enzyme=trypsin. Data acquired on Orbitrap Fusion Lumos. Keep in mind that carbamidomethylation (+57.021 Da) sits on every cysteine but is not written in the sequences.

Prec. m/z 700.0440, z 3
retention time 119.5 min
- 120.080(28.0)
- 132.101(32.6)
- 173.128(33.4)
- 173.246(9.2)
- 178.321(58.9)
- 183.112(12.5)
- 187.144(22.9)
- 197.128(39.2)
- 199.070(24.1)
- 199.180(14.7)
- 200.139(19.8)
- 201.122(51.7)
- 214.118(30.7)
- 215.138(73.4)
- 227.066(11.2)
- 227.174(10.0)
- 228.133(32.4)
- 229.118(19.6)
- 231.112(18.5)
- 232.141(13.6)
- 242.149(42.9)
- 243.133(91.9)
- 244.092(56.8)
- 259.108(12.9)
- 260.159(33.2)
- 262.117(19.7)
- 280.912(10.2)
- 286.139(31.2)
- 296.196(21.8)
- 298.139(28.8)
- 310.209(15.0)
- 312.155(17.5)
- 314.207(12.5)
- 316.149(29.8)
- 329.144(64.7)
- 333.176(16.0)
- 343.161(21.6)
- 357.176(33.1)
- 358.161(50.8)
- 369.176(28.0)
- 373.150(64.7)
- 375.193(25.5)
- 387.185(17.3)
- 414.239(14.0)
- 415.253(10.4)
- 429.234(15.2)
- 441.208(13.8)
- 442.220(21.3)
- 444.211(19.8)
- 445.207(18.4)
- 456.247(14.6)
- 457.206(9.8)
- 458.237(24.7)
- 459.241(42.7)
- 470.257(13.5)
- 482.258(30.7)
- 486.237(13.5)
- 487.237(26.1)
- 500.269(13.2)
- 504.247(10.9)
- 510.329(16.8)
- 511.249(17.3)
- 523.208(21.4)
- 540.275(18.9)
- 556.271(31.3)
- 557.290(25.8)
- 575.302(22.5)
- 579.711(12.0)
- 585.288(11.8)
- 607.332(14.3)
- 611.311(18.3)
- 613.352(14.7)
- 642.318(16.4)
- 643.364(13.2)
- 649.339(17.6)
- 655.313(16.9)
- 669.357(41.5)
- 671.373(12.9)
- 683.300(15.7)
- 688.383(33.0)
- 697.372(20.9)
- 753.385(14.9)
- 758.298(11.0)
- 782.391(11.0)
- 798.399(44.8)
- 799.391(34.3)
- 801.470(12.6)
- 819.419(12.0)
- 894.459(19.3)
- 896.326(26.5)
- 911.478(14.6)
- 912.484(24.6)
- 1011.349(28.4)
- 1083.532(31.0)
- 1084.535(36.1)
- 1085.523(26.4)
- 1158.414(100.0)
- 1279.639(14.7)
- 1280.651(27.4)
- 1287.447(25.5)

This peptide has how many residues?
The peptide is 19 residues long.

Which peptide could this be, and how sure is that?
1) VNDINLEIGDLTLISLDQL [0.99]

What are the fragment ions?
132.10 y1; 214.12 b2; 242.15 y2-18; 243.13 y2-17; 260.16 y2; 286.14 internal IGD; 296.20 internal LIS-18; 298.14 internal SLD-18; 314.21 internal LIS; 316.15 internal SLD; 329.14 b3; 343.16 internal NDI; 357.18 y3-18; 358.16 y3-17; 375.19 y3; 387.19 internal GDLT; 415.25 internal TLIS; 429.23 internal ISLD; 444.21 internal SLDQ; 456.25 internal DINL; 457.21 internal NDIN; 470.26 y4-18; 556.27 b5; 557.29 y5-18; 575.30 y5; 669.36 b6; 688.38 y6; 798.40 b7; 801.47 y7; 894.46 b8-17; 911.48 b8; 1083.53 b10; 1084.54 b10 iso1; 1279.64 b12-18; 1280.65 b12-17

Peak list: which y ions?
y1, y2, y3, y5, y6 and y7.

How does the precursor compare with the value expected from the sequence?
A theoretical m/z of 700.0474 puts the error at -4.9 ppm.

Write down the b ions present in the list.
b2, b3, b5, b6, b7, b8 and b10.

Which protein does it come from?
Hydrogenase maturation factor HypA (hypA, Q6M0H0), residues 31 to 49.